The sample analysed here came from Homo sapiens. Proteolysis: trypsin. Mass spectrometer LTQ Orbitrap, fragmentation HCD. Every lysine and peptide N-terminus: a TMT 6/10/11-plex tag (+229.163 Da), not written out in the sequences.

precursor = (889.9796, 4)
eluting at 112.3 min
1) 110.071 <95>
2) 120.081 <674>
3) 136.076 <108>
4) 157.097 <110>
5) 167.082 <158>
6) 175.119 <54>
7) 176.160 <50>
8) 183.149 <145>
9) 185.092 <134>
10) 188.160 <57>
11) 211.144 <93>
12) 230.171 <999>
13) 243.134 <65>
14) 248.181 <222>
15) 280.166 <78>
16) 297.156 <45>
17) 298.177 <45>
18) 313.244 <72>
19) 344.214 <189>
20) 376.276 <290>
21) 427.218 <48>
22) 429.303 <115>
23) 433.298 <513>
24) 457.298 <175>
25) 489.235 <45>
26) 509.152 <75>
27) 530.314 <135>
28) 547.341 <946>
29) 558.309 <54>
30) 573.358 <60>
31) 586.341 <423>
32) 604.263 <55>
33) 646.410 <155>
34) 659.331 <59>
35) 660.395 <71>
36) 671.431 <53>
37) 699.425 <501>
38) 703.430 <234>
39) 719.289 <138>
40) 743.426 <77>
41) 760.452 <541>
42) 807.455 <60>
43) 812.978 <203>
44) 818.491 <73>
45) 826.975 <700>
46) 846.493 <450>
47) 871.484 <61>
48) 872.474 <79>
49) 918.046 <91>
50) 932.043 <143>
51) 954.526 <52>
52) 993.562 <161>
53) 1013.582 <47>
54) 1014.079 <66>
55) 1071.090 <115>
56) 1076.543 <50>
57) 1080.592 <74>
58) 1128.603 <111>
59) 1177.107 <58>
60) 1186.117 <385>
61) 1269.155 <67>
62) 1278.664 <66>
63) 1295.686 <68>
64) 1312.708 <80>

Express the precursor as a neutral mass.
3555.889 Da. Working: subtract the proton mass 1.00728 from the m/z, then multiply by 4.

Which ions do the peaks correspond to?
y1 at 376.276 | y2 at 433.298 | y3 at 547.341 | y4 at 646.410 | y5 at 703.430 | y6 at 760.452 | b1 at 344.214 | b2 at 457.298 | b3 at 586.341 | b4 at 699.425 | b5 at 846.493 | b6 at 993.562 | b7 at 1080.592 | b10 at 1295.686 | b11^2 at 826.975 | b13^2 at 932.043 | b14^2 at 1013.582 | b15^2 at 1071.090 | b16^2 at 1128.603 | b17^2 at 1186.117 | y3-17 at 530.314 | y6-17 at 743.426 | y7-18 at 871.484 | y7-17 at 872.474 | b10-17 at 1278.664 | b17-18^2 at 1177.107 | b19-18^2 at 1269.155 | a2 at 429.303 | a4 at 671.431 | internal GV at 157.097 | internal PS-18 at 167.082 | internal PI-28 at 183.149 | internal PS at 185.092 | internal PI at 211.144 | internal IE at 243.134 | internal PSL-18 at 280.166 | internal PSL at 298.177 | internal PSLE at 427.218 | internal PIYD at 489.235 | internal YDDD at 509.152 | internal GSAK at 573.358 | internal PIYDD at 604.263 | internal PIYDDD at 719.289 | F immonium at 120.081 | Y immonium at 136.076 | cleaved tag at 230.171 | b14^2 iso1 at 1014.079

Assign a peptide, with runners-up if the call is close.
NIELFFSGSAKPIYDDDPSLEGGVNGK (very high, 99%)

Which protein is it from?
DNA (cytosine-5)-methyltransferase 1 (DNMT1, P26358), residues 430 to 456.

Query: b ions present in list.
b1, b2, b3, b4, b5, b6, b7, b10, b11, b13, b14, b15, b16 and b17.